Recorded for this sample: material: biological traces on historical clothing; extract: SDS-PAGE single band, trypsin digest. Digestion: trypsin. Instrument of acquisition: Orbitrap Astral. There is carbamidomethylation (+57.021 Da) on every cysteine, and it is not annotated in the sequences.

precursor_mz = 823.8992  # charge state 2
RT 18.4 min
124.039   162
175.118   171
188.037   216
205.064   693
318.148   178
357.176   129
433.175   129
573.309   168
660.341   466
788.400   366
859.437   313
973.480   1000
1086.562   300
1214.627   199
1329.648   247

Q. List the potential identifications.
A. GM(ox)LDQINAQSGNGGLR
Chance of being right: 99%

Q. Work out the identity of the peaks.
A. [(175.12, "y1"), (573.31, "y6"), (660.34, "y7"), (788.40, "y8"), (859.44, "y9"), (973.48, "y10"), (1086.56, "y11"), (1214.63, "y12"), (1329.65, "y13"), (205.06, "b2"), (318.15, "b3"), (433.18, "b4"), (357.18, "int LDQ")]

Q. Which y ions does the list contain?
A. y1, y6, y7, y8, y9, y10, y11, y12 and y13.

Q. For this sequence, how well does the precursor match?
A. Theoretical m/z = 823.8994, thus error = -0.2 ppm.

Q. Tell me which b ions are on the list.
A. b2, b3 and b4.